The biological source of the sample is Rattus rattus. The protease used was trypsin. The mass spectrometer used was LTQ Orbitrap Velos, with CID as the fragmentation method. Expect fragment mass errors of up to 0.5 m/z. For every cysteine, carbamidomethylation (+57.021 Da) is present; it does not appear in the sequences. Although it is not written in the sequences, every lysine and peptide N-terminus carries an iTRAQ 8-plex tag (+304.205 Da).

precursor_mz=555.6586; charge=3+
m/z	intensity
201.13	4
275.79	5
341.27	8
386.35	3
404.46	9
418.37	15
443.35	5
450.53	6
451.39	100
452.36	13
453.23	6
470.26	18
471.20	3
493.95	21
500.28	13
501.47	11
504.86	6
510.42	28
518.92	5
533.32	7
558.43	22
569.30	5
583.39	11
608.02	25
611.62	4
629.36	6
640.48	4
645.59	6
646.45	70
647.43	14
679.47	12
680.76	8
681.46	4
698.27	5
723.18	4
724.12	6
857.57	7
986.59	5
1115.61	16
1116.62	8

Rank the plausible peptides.
IDLPNEEVK (near certain)

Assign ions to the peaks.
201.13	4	unassigned
275.79	5	y2^2+
341.27	8	unassigned
386.35	3	unassigned
404.46	9	unassigned
418.37	15	b1
443.35	5	unassigned
450.53	6	unassigned
451.39	100	y1
452.36	13	y1 13C
453.23	6	unassigned
470.26	18	unassigned
471.20	3	unassigned
493.95	21	b6^2+
500.28	13	unassigned
501.47	11	unassigned
504.86	6	unassigned
510.42	28	y6^2+
518.92	5	unassigned
533.32	7	b2
558.43	22	unassigned
569.30	5	unassigned
583.39	11	unassigned
608.02	25	b8^2+
611.62	4	unassigned
629.36	6	unassigned
640.48	4	unassigned
645.59	6	unassigned
646.45	70	b3
647.43	14	b3 13C
679.47	12	y3
680.76	8	unassigned
681.46	4	unassigned
698.27	5	unassigned
723.18	4	unassigned
724.12	6	unassigned
857.57	7	b5
986.59	5	b6
1115.61	16	b7
1116.62	8	b7 13C

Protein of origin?
Synaptojanin-1 (Synj1, Q62910, Rattus norvegicus), residues 735 to 743.

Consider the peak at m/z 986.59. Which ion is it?
The peak at m/z 986.59 is assigned to b6, which represents the first 6 residues (IDLPNE), charge 1+.